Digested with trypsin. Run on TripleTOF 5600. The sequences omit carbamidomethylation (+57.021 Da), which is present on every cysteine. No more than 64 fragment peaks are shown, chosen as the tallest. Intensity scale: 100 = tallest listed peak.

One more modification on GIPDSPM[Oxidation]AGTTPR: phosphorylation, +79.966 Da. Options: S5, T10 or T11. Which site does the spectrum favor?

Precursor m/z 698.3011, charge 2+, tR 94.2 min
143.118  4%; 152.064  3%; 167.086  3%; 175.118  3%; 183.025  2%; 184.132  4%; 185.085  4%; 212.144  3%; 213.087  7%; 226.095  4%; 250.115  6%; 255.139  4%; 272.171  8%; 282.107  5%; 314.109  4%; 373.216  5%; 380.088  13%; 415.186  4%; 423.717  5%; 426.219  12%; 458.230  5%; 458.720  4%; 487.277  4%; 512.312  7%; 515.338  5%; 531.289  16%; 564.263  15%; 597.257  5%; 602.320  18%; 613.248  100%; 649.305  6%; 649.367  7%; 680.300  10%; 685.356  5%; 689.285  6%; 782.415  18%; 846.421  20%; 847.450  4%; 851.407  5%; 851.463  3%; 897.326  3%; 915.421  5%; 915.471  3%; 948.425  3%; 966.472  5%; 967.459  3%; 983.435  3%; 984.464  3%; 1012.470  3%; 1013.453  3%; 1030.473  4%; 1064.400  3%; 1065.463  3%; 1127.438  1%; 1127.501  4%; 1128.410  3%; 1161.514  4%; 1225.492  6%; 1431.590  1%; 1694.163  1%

It is S5, and not T10, that fits y5 at 531.289, y6 at 602.320 and y8 at 846.421. Ion(s) y5 at 531.289, y6 at 602.320 and y8 at 846.421: match for S5, no match for T11. The site is S5, and the peptide is written GIPDS[Phospho]PM[Oxidation]AGTTPR.

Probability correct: 0.99
Assigned peaks: [(143.118, "a2"), (175.118, "y1"), (213.087, "internal PD"), (272.171, "y2"), (373.216, "y3"), (423.717, "y8(2+)"), (531.289, "y5"), (564.263, "y11-H3PO4(2+)"), (602.320, "y6"), (613.248, "y11(2+)"), (649.305, "precursor-H3PO4(2+)"), (689.285, "precursor-H2O(2+)"), (782.415, "y8-CH4SO"), (846.421, "y8"), (915.421, "y9-H3PO4"), (1030.473, "y10-H3PO4"), (1127.501, "y11-H3PO4"), (1225.492, "y11")]